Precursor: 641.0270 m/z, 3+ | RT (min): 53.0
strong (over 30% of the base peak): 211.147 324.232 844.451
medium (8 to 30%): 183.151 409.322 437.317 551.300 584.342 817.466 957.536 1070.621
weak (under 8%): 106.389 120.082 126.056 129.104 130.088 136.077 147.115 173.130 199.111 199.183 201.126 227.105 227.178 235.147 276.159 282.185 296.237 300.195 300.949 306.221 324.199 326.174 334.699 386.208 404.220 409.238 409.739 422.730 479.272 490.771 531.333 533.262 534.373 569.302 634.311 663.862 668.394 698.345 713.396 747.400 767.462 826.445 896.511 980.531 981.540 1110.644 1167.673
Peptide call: VGIPEVSETIEVHSIVGR
ID confidence: good, 90%
Mods: none | Theoretical neutral mass: 1920.0316 Da | Intensity explained: 7% | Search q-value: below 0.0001 | Measured neutral mass: 1920.059 Da | Order not fixed by the main ion series: V1-I3, P4-E5, S7-E8, T9-I10, S14-R18
Fragment ions: y(5) (531.333); y(6) (668.394); y(6) 2+ (334.699); y(7) (767.462); y(8) (896.511); y(10) (1110.644); y(12) 2+ (663.862); y(13) 2+ (713.396); y(15) 2+ (826.445); y(15) 3+ (551.300); a(2) (129.104)
Looks chimeric with: LPILPLTEQEK (2+, m/z 640.89): y(1) (147.115); b(2) (211.147); y(2) (276.159); b(3) (324.232); y(3) (404.220); b(4) (437.317); y(4) (533.262); b(5) (534.373); y(5) (634.311); y(6) (747.400); y(7) (844.451); y(8) (957.536); y(9) (1070.621); y(10) (1167.673)

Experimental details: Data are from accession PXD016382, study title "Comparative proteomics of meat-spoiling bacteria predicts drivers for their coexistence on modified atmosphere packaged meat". Sample details: material: bacterial cells; medium: meat simulation medium; time: exponential growth phase. Proteolysis was carried out with trypsin. MS/MS on Q Exactive HF-X, fragmentation by HCD.